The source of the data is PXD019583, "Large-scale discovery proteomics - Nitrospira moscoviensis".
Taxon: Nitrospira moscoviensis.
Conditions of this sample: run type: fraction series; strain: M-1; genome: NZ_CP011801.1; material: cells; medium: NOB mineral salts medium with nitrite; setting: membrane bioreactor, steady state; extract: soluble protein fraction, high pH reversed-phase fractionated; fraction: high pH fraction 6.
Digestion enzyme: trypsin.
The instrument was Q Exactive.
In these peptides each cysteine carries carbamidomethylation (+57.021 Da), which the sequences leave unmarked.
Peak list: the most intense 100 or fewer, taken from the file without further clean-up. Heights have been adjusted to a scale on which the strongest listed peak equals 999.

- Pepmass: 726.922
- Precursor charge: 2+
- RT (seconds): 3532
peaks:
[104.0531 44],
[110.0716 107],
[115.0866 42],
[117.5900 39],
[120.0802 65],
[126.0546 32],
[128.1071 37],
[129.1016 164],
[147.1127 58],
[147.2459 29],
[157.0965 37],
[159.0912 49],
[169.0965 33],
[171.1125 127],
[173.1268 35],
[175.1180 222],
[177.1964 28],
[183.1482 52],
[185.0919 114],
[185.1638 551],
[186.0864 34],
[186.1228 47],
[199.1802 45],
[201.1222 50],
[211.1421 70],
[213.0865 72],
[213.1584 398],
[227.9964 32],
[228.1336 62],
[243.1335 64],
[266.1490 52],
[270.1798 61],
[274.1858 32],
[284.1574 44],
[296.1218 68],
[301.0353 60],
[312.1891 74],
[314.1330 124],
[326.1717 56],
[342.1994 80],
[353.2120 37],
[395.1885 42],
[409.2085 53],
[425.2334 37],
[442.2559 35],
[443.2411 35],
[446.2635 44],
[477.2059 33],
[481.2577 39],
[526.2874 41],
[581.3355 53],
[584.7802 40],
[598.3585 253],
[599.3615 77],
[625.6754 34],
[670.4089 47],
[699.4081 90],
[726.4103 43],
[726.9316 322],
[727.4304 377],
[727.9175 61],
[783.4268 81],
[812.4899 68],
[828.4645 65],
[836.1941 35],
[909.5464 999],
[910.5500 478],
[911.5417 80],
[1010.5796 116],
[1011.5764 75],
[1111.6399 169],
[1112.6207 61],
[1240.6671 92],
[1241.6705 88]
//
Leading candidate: VIETTPLTPAALAR (0.99)
Modifications: none | Monoisotopic mass: 1451.8348 Da | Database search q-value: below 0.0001 | Protein's organism: Nitrospira moscoviensis | Neutral mass: 1451.829 Da | Residues whose order the peaks leave open: V1-I2, P9-A13
Peaks accounted for:
169.10: internal PA
175.12: y1
183.15: internal PL-CO
185.16: a2
211.14: internal PL
213.16: b2
243.13: internal IE
312.19: internal TPL
342.20: b3
353.21: internal PAAL
425.23: b4-H2O
443.24: b4
446.26: y9-H2O^2+
526.29: b5-H2O
581.34: y6-NH3
598.36: y6
599.36: y6 iso1
699.41: y7
812.49: y8
909.55: y9
910.55: y9 iso1
1010.58: y10
1011.58: y10 iso1
1111.64: y11
1240.67: y12
1241.67: y12 iso1